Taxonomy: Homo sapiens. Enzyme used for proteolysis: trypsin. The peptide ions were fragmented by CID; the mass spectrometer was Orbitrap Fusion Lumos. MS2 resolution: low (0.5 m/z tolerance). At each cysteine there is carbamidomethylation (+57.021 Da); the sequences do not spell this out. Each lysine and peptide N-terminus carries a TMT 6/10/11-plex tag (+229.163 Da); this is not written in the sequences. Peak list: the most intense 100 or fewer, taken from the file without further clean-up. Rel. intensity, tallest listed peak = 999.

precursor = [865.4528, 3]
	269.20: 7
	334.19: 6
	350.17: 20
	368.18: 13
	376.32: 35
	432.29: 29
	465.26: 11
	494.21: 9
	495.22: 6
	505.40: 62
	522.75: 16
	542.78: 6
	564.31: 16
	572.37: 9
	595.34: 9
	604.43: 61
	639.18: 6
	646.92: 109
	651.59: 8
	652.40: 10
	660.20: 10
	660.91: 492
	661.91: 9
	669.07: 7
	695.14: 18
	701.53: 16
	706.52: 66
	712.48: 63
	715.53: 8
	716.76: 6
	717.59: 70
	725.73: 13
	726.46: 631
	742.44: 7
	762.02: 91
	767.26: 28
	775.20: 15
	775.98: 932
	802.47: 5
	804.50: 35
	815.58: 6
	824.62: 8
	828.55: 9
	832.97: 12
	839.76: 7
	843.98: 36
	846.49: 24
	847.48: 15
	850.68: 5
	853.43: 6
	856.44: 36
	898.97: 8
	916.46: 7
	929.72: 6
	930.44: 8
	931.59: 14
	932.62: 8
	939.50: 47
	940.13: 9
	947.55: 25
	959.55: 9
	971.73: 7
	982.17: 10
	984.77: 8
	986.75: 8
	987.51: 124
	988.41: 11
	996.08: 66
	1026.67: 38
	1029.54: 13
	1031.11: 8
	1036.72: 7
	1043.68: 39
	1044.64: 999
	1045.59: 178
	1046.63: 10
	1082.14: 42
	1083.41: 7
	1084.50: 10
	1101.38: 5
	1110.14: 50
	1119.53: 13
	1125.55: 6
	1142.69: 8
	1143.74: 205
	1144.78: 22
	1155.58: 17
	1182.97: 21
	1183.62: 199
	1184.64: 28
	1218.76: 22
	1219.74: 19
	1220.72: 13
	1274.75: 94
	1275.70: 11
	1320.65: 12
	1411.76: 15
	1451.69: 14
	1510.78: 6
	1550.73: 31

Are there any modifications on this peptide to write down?
Modifications to report: none.

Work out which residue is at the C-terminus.
K = lysine.

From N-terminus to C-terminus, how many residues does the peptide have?
A total of 18 residues.

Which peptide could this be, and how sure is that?
1) SDYFNMPVHMVPTELVEK, probability 0.99

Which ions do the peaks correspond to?
- 376.32: y1
- 432.29: b2
- 505.40: y2
- 604.43: y3
- 660.91: b9^2
- 706.52: y10^2
- 717.59: y4
- 726.46: b10^2
- 775.98: b11^2
- 804.50: y12^2
- 846.49: y5
- 847.48: y5 isotope
- 856.44: b5
- 939.50: b14^2
- 947.55: y6
- 987.51: b6
- 988.41: b6 isotope
- 996.08: b15^2
- 1026.67: y7-H2O
- 1044.64: y7
- 1082.14: y16^2
- 1110.14: b17^2
- 1143.74: y8
- 1144.78: y8 isotope
- 1183.62: b8
- 1184.64: b8 isotope
- 1274.75: y9
- 1275.70: y9 isotope
- 1550.73: b11

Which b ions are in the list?
b2, b5, b6, b8, b9, b10, b11, b14, b15 and b17.

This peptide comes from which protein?
Lysine-specific demethylase 5A (KDM5A, P29375), residues 375 to 392 (not unique: other genes encoding it, 2).

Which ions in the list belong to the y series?
y1, y2, y3, y4, y5, y6, y7, y8, y9, y10, y12 and y16.

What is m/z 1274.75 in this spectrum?
The annotation at m/z 1274.75 is y9, which stands for the last 9 residues (MVPTELVEK), charge 1+.